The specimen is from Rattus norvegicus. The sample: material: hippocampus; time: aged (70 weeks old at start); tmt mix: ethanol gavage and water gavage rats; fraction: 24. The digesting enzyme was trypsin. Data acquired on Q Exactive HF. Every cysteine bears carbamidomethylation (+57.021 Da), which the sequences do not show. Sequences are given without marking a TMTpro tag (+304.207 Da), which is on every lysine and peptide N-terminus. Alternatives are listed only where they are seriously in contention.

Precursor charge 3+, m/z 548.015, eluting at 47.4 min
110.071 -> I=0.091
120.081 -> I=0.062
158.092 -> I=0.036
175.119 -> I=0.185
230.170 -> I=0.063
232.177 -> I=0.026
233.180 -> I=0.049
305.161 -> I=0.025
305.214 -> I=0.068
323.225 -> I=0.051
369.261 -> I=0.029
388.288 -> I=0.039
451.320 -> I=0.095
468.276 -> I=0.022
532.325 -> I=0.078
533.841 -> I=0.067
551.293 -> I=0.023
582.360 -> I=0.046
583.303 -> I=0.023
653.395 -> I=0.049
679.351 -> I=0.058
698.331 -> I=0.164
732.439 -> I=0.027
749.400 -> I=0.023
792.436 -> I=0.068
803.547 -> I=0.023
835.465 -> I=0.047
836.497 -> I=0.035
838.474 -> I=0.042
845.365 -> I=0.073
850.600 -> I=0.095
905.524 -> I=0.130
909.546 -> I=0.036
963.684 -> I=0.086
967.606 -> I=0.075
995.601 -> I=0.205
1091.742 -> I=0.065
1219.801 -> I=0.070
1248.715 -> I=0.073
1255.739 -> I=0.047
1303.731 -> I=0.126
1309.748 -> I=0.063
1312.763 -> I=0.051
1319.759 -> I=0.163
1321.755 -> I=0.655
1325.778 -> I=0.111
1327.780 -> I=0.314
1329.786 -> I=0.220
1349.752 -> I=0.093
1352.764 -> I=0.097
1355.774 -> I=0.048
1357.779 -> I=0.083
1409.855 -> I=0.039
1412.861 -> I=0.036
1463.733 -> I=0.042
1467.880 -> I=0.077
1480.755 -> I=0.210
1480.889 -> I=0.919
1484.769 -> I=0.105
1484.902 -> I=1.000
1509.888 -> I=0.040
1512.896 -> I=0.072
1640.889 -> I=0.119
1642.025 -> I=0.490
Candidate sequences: {"KLIQQTFR": "90%"}
Mods: only the fixed ones; Calculated mass: 1641.0223 Da; Share of listed intensity explained: 19%; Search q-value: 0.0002; From protein: Focal adhesion kinase 1 (Ptk2, O35346); Taxon: Rattus norvegicus; Measured neutral mass: 1641.023 Da
Marked peaks: 120.081 (immonium F), 158.092 (y1-NH3), 175.119 (y1), 305.161 (y2-NH3), 305.214 (tag ion), 369.261 (b1²⁺), 551.293 (y4), 679.351 (y5), 792.436 (y6), 850.600 (b2), 905.524 (y7), 963.684 (b3), 1091.742 (b4), 1219.801 (b5), 1642.025 (p)